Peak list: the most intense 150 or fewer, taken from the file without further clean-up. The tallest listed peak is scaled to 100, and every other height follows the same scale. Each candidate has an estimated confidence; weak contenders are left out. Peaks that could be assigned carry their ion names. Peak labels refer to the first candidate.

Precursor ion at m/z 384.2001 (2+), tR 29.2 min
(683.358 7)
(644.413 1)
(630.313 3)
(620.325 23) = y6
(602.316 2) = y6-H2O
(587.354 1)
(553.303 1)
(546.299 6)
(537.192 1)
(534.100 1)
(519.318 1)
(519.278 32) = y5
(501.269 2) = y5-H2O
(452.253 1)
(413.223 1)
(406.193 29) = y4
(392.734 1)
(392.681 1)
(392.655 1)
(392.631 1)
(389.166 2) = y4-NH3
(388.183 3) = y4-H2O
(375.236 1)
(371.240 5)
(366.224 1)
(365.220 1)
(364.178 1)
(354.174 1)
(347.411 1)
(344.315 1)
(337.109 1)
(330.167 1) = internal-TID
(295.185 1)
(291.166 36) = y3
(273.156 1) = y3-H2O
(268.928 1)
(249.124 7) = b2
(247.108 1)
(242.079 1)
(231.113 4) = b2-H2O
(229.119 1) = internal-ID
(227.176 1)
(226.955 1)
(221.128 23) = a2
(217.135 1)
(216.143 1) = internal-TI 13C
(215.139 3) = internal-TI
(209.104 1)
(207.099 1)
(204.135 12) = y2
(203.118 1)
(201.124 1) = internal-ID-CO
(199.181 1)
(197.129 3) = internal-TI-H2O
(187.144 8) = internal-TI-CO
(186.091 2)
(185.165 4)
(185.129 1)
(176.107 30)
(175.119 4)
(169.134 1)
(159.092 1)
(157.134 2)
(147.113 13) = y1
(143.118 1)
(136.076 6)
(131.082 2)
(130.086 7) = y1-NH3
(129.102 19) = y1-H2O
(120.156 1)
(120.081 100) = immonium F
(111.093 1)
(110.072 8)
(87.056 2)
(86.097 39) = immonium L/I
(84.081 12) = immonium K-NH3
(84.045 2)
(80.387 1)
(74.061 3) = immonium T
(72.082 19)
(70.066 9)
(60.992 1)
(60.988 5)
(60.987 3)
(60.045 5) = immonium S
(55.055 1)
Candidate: FTIDSGK
ID confidence: 0.99
Molecular formula: C34H54N8O12
Explained intensity: 72%
Bonds covered: 6 of 6
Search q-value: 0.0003
Measured neutral mass: 766.386 Da
Stretches of unproven order: none

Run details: Conditions of this sample: organism: Treponema phagedenis; material: cell pellet. The sample was digested using trypsin. Recorded on Q Exactive.